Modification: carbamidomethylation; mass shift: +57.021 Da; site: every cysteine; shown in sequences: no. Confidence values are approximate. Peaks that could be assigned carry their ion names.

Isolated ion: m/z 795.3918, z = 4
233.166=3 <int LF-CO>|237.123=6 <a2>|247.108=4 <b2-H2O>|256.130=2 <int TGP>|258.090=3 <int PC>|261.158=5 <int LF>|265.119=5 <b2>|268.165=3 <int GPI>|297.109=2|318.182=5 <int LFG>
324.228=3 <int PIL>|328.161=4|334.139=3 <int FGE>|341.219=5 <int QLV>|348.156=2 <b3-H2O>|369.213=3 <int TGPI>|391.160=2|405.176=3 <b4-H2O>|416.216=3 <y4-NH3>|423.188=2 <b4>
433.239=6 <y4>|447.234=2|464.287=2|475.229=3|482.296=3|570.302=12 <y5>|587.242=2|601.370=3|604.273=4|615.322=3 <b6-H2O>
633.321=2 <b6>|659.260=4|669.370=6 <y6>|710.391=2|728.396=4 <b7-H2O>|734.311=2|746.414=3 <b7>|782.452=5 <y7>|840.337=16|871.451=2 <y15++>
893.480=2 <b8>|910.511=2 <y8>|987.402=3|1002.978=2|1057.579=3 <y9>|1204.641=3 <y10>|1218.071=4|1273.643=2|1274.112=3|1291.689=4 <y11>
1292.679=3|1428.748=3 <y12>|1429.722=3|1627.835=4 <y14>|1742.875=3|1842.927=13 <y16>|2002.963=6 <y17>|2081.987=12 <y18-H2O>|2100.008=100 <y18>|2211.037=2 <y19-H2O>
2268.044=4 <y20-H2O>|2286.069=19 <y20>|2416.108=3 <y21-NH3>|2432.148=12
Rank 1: YTTGPILFGEPCTNAQHSFFQLVHQGTK [0.99]
Formula: C144H212N38O42S | Precursor error: +1.2 ppm | Share of listed intensity explained: 77% | Bonds covered: 19 of 27 | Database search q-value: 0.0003 | Measured neutral mass: 3177.538 Da | Order not fixed by the main ion series: Y1-T2, T3-G4, P5-I6, G9-E10, A15-Q16, Q25-K28

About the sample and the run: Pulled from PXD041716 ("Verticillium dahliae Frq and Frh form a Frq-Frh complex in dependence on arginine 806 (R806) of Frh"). Sample from Verticillium dahliae JR2. Sample details: strain: JR2; material: mycelium; medium: simulated xylem medium; time: 2 days; extract: GFP pull-down eluate. Proteins were digested with trypsin. Data acquired on Q Exactive HF. The peak lists were processed by MaxQuant, which moves fragments of known charge to their 1+ m/z.